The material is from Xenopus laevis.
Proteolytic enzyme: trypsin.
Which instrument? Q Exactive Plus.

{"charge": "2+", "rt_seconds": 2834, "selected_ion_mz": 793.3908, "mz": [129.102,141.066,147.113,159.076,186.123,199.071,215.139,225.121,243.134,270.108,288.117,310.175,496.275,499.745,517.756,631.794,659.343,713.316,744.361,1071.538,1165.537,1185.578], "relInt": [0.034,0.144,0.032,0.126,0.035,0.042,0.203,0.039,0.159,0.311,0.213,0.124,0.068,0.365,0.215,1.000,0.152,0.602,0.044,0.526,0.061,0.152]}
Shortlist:
#1 ASELNPDSIYSVYK, 0.99
PTMs: none; Calculated mass: 1584.7672 Da; Precursor mass error: -0.1 ppm; Bonds covered: 8 of 13; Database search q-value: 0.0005; Measured neutral mass: 1584.767 Da; Residues the ladder does not order: A1-S2, P6-I9, S11-V12
Fragment annotation: 129.102 (y1-H2O), 141.066 (b2-H2O), 147.113 (y1), 159.076 (b2), 270.108 (b3-H2O), 288.117 (b3), 310.175 (y2), 496.275 (y4), 659.343 (y5), 1071.538 (y9), 1185.578 (y10)